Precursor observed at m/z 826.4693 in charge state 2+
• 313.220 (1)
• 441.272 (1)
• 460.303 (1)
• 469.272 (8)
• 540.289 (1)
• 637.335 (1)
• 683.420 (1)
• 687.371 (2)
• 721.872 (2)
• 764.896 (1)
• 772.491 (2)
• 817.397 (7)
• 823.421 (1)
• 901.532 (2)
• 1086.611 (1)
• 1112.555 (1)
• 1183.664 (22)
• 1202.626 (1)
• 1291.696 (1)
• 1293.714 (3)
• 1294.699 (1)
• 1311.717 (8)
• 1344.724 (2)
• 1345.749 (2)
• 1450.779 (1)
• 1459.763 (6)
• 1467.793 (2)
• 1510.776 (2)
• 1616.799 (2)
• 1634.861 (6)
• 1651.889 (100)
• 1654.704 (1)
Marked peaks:
y8+	772.491
y9+	901.532
y11+	1086.611
y12+	1183.664
y13+	1311.717
b5+	469.272
b14+	1291.696
y13-H2O+	1293.714
y13-NH3+	1294.699
y15-NH3+	1450.779
Best hit: AIGVQPGQEGGVVVLTK
Confidence: 90%
Also possible: n/a
Elemental formula: C73H126N20O23
Matched intensity: 26%
Bond coverage: 6 of 16
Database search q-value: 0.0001
Protein match: Ribosomal eL28/Mak16 domain-containing protein (PDIGIT_LOCUS6540, A0A9W4XIS7)
Position in protein: 84-100
Taxon: Periconia digitata
Precursor neutral mass: 1650.924 Da
Residues whose order the peaks leave open: A1-V4, G7-Q8, G10-V14, L15-K17

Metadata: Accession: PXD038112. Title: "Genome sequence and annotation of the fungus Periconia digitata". This sample is of Periconia digitata origin. Sample conditions: strain: Y3 (CNCM I-4278); material: mycelium. Enzymatic digestion was performed using trypsin. Instrument used: timsTOF Pro.